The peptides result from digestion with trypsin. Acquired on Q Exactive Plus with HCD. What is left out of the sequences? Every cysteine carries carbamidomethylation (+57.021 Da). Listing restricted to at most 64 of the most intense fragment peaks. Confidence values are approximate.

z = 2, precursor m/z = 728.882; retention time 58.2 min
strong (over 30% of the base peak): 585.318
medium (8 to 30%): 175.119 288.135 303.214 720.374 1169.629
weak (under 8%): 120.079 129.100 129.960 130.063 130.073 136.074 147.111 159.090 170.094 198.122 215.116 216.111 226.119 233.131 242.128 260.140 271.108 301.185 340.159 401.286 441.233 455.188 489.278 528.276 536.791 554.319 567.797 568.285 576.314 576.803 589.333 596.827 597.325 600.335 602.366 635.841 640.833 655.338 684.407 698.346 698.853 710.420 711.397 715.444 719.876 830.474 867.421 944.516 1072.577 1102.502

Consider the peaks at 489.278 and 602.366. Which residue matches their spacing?
Peak-to-peak difference 113.088; matches leucine or isoleucine (L/I), residue mass 113.084.

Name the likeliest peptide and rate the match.
1) WTPQNDILADKR (confidence 0.99)

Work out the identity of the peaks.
{"W immonium": 159.090, "y1": 175.119, "internal-PQ-CO": 198.122, "internal-PQ": 226.119, "a2": 260.140, "b2": 288.135, "y2": 303.214, "internal-PQN": 340.159, "internal-PQND": 455.188, "y4": 489.278, "y9-NH3++": 528.276, "y9++": 536.791, "y10-H2O++": 576.314, "y10-NH3++": 576.803, "y10++": 585.318, "y5": 602.366, "y11++": 635.841, "y6": 715.444, "prec-H2O++": 719.876, "prec-NH3++": 720.374, "y7": 830.474, "y8": 944.516, "y9": 1072.577, "y10": 1169.629}

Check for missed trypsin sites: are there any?
It contains 1, located after K11.